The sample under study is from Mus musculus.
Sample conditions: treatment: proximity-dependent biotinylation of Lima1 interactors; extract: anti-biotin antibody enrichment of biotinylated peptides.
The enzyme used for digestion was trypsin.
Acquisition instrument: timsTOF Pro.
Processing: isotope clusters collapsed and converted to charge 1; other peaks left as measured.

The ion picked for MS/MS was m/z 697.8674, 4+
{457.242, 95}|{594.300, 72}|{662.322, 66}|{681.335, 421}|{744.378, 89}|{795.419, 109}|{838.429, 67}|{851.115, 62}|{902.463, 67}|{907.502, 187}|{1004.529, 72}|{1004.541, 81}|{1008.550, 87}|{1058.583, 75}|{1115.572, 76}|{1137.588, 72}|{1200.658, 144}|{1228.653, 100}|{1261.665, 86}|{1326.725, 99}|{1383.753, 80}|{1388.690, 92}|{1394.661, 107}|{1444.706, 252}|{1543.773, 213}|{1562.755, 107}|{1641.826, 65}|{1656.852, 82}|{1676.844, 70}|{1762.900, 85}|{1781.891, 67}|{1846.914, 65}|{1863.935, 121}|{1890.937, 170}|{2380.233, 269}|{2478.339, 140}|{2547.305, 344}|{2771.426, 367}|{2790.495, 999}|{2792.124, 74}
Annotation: {"457.242": "y3", "594.300": "y4", "681.335": "y5", "907.502": "y7", "1008.550": "y8", "1137.588": "y9", "1444.706": "y12", "1543.773": "y13", "1656.852": "y14", "902.463": "y15^2+", "2547.305": "y21", "1115.572": "b9-NH3", "1228.653": "b10-NH3", "1326.725": "b11-H2O", "1383.753": "b12-H2O", "1762.900": "b15-H2O", "1863.935": "b16-H2O", "744.378": "internal-PAHKFY"}
Peptide: QLPAHKFYFLVGYSETLLSHFYK, probability 99%
Monoisotopic mass: 2787.4425 Da
Precursor mass error: -0.7 ppm
Share of listed intensity explained: 43%
Bonds covered: 11 of 22
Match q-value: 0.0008
Protein: Small ribosomal subunit protein uS3m (Mrps24, Q9CQV5)
Position in protein: 126-148
Protein's organism: Mus musculus
Observed mass: 2787.440 Da
Order not fixed by the main ion series: Q1-L2, P3-Y8, G12-S14, F21-K23